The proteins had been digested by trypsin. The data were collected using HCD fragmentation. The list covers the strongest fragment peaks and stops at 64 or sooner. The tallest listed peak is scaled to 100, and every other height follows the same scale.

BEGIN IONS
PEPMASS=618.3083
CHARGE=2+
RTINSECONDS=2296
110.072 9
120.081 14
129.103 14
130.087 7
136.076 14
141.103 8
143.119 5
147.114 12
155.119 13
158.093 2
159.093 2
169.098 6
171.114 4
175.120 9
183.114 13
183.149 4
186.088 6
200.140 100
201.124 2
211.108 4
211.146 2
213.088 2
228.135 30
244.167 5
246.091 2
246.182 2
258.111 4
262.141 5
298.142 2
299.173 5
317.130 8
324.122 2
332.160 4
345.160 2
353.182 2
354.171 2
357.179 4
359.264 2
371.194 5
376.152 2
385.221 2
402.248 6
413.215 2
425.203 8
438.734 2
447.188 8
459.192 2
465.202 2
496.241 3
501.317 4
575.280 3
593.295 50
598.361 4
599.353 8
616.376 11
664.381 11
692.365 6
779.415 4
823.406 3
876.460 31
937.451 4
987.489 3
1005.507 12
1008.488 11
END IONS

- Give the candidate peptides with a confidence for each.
  NIANMVPAYDK, probability 0.99

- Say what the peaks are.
  * 129.103 = y_1-H2O
* 130.087 = y_1-NH3
* 136.076 = imm Y
* 141.103 = int PA-CO
* 147.114 = y_1
* 158.093 = int AN-CO
* 169.098 = int PA
* 186.088 = int AN
* 200.140 = a_2
* 211.108 = b_2-NH3
* 228.135 = b_2
* 246.091 = int NM
* 262.141 = y_2
* 299.173 = b_3
* 317.130 = int ANM
* 332.160 = int PAY
* 345.160 = int NMV
* 385.221 = a_4
* 413.215 = b_4
* 425.203 = y_3
* 447.188 = int PAYD
* 496.241 = y_4
* 575.280 = y_5-H2O
* 593.295 = y_5
* 692.365 = y_6
* 823.406 = y_7
* 937.451 = y_8
* 1008.488 = y_9
Another precursor seems to contribute: NIEPDYVGGLR/2 at m/z 616.82, with y_1 175.120, b_3 357.179, y_4 402.248, y_5 501.317, y_6 664.381, y_8 876.460, y_9 1005.507